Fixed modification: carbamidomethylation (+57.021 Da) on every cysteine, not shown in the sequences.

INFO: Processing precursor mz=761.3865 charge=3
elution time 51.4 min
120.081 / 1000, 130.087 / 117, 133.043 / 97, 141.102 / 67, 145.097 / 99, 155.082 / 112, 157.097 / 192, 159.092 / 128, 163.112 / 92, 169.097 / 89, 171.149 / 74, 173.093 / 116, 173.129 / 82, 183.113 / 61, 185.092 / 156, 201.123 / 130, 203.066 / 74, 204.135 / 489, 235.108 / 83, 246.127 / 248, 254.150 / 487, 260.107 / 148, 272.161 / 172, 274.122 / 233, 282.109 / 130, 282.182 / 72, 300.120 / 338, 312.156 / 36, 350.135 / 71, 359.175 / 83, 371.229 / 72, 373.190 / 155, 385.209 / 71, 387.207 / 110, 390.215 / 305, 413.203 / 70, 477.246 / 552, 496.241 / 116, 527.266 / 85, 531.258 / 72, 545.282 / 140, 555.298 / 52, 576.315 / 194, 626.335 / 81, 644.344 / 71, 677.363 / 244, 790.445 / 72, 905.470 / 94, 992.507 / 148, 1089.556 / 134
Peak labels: none
Best hit: no peptide assigned
Observed mass: 2281.138 Da

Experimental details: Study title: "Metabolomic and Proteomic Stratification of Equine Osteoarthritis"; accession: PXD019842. Species of origin: Equus caballus. The digest was prepared with trypsin. Data acquired on Q Exactive.